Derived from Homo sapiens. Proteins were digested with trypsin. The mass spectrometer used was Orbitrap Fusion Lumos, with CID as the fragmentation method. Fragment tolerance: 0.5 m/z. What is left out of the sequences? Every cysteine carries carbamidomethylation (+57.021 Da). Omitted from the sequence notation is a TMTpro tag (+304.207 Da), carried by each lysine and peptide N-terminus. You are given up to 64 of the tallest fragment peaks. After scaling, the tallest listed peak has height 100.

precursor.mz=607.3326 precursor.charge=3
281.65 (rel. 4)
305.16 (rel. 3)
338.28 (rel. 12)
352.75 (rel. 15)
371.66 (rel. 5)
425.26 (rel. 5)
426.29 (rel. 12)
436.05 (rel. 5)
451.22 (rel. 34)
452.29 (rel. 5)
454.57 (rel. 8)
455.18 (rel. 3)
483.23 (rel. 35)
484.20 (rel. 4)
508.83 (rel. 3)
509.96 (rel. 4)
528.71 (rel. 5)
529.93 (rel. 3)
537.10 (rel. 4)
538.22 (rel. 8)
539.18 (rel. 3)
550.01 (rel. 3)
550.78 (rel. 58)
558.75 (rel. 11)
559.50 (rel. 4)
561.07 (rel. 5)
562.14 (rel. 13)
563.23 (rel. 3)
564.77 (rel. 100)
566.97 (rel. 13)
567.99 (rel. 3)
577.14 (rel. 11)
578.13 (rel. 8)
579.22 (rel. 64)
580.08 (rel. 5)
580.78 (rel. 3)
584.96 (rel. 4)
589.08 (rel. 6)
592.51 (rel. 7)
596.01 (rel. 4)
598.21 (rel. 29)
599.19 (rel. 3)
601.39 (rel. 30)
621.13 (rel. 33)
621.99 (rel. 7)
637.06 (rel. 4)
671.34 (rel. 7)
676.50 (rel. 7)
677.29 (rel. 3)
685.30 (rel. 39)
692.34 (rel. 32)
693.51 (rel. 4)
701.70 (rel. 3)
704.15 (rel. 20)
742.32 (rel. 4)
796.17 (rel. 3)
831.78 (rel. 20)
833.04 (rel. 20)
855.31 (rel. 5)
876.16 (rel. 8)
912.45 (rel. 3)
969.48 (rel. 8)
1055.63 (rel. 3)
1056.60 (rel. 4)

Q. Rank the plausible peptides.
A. MMHFGGYIQK
P(correct): 99%
Runners-up: -

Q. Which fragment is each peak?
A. 352.75 b(3)²⁺, 426.29 b(4)²⁺, 436.05 b(1), 451.22 y(1), 452.29 y(1) iso1, 454.57 b(5)²⁺, 483.23 b(6)²⁺, 558.75 y(7)²⁺, 562.14 y(2)-NH3, 563.23 y(2)-NH3 iso1, 564.77 b(7)²⁺, 579.22 y(2), 580.08 y(2) iso1, 601.39 parent-H2O³⁺, 621.13 b(8)²⁺, 685.30 b(9)²⁺, 692.34 y(3), 693.51 y(3) iso1, 704.15 b(3), 855.31 y(4), 912.45 y(5), 969.48 y(6)

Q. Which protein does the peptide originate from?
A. Troponin T, cardiac muscle (TNNT2, P45379), residues 191 to 200.

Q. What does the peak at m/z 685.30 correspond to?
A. The signal at m/z 685.30 corresponds to b(9)²⁺, namely the first 9 residues (MMHFGGYIQ), charge 2+.

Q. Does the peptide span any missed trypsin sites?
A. Zero missed sites.

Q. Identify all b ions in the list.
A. b1, b3, b4, b5, b6, b7, b8 and b9.